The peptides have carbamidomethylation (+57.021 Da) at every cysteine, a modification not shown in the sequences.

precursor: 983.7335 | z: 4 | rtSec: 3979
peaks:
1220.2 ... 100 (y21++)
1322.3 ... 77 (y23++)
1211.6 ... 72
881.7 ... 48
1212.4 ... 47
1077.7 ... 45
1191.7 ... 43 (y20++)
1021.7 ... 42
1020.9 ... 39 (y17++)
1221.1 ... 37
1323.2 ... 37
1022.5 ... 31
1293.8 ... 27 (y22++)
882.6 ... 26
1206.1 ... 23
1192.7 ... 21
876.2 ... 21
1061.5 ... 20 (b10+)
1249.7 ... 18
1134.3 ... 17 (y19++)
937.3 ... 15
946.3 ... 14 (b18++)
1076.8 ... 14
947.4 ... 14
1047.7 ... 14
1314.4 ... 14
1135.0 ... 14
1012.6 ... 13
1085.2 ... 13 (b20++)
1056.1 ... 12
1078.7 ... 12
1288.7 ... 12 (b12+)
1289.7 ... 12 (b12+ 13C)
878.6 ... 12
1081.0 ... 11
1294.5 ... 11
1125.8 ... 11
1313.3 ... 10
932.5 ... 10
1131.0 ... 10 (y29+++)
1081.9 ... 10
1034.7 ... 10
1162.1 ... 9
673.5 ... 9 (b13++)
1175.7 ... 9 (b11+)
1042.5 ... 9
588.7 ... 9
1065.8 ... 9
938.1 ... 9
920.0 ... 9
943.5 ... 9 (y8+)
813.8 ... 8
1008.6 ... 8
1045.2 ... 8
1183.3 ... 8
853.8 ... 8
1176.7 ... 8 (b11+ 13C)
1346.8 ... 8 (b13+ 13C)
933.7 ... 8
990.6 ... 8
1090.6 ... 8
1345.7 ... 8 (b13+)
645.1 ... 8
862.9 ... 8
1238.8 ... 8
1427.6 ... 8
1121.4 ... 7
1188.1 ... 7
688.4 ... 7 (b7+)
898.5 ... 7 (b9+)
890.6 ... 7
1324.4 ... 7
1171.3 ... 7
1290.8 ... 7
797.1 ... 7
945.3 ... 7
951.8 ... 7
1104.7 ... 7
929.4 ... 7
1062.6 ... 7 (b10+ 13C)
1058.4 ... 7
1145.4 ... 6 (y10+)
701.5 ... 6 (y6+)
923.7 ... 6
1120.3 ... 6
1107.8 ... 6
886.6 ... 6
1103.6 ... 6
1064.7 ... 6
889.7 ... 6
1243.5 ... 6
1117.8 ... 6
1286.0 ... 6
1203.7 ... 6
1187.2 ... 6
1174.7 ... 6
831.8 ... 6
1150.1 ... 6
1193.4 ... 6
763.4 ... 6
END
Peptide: NAIGGKFPLYNLGFGN[Deamidated]NLNYNFLENMALENHGFAR with an M+1 precursor
Reliability: 50%
Next best: NAIGGKFPLYNLGFGNN[Deamidated]LNYNFLEN[Deamidated]MALENHGFAR (prob. 5%); NAIGGKFPLYN[Deamidated]LGFGNNLNYNFLEN[Deamidated]MALENHGFAR (prob. 5%)
Precursor neutral mass: 3930.905 Da (M+1 peak)

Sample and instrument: The specimen is from Homo sapiens. Protease: trypsin. Note that the data were acquired on LTQ Orbitrap Velos with CID fragmentation. Low-resolution MS/MS; allow 0.5 m/z on fragment masses.